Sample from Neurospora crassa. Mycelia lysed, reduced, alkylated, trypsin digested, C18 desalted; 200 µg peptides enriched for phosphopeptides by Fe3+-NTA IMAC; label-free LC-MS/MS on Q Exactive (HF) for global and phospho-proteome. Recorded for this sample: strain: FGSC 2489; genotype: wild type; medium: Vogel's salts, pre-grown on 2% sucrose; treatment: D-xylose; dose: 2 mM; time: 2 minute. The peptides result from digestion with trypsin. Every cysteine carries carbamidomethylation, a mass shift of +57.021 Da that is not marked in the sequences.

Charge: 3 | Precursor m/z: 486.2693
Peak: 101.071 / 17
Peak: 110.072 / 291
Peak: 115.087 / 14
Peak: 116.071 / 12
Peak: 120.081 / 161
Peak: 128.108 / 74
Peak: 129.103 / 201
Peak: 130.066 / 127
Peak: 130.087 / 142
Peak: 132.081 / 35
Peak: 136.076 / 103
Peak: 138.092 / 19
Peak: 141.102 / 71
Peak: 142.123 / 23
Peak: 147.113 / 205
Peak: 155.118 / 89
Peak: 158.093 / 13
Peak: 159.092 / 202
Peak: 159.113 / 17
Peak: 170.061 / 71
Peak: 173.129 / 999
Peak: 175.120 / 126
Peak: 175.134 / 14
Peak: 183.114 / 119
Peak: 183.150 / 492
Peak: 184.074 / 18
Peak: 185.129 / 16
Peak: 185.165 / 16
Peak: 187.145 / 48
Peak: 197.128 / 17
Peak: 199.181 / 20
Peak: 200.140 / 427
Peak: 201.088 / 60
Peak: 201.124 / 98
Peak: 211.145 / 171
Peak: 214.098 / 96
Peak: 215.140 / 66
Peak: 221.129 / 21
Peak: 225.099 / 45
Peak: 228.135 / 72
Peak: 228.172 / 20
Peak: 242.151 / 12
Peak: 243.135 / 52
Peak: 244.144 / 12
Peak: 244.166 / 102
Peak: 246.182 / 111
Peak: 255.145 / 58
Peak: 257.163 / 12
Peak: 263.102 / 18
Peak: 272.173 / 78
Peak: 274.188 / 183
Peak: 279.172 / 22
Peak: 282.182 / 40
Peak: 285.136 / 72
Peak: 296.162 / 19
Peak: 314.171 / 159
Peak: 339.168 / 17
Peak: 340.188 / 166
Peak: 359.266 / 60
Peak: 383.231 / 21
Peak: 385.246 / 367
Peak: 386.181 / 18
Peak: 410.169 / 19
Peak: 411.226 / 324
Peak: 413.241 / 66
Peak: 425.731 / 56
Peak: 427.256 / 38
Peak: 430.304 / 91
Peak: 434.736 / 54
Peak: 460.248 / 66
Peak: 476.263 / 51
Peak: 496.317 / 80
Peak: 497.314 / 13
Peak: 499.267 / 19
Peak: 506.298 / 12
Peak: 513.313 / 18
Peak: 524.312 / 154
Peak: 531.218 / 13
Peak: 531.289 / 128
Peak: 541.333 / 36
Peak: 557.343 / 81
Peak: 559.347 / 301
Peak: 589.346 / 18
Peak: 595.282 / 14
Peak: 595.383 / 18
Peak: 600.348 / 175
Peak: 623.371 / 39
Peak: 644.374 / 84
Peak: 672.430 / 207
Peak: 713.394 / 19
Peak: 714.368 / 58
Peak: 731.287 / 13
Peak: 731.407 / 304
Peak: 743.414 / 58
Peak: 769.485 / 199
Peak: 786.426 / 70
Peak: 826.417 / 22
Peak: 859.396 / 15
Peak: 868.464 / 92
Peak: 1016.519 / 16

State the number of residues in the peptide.
13 residues in total.

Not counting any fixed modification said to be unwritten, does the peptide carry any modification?
Modifications to report: none.

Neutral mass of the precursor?
1455.786 Da, where the mass equals 3 times (m/z − 1.00728).

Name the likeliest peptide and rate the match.
#1 NLLTFHSLAGEVR [very high]

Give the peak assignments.
175.120 = y1+, 274.188 = y2+, 460.248 = y4+, 531.289 = y5+, 644.374 = y6+, 731.407 = y7+, 868.464 = y8+, 434.736 = y8++, 228.135 = b2+, 158.093 = y1-NH3+, 257.163 = y2-NH3+, 713.394 = y7-H2O+, 425.731 = y8-H2O++, 200.140 = a2+, 242.151 = int. LAG, 386.181 = int. TFH, 499.267 = int. LTFH, 110.072 = immonium H, 120.081 = immonium F

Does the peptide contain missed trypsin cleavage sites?
Missed sites: 0.